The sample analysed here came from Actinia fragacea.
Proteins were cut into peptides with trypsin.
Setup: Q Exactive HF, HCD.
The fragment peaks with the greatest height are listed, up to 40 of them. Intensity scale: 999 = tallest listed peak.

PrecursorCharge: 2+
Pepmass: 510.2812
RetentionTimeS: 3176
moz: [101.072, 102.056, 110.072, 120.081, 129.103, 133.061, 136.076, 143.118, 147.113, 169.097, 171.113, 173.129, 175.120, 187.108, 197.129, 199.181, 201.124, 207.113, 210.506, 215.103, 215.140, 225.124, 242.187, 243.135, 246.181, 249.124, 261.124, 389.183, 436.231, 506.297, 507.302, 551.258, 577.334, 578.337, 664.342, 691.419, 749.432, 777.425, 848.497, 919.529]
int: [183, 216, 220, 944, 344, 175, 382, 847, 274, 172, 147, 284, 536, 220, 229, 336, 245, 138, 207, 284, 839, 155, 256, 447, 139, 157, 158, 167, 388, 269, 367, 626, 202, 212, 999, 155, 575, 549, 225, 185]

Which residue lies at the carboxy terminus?
R, that is, arginine.

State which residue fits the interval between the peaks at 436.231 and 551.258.
The peaks are 115.027 apart, matching aspartate (D) with residue mass 115.027.

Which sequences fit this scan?
ELILDFNR
Est. probability: 0.98
Next best: nothing close

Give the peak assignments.
y5 (664.342), Imm-F (120.081), a2 (215.140), y4 (551.258), y6 (777.425), y1 (175.120), b2 (243.135), y3 (436.231), a1 (102.056), b2-H2O (225.124)

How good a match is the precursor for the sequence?
Calculation gives m/z 510.2796, hence an error of +3.0 ppm.

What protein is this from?
Nesprin-1-like (LOC116308019, A0A6P8J3K3, Actinia tenebrosa), residues 315 to 322.

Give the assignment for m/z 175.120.
That peak, m/z 175.120, is y1: the last residue (R), charge 1+.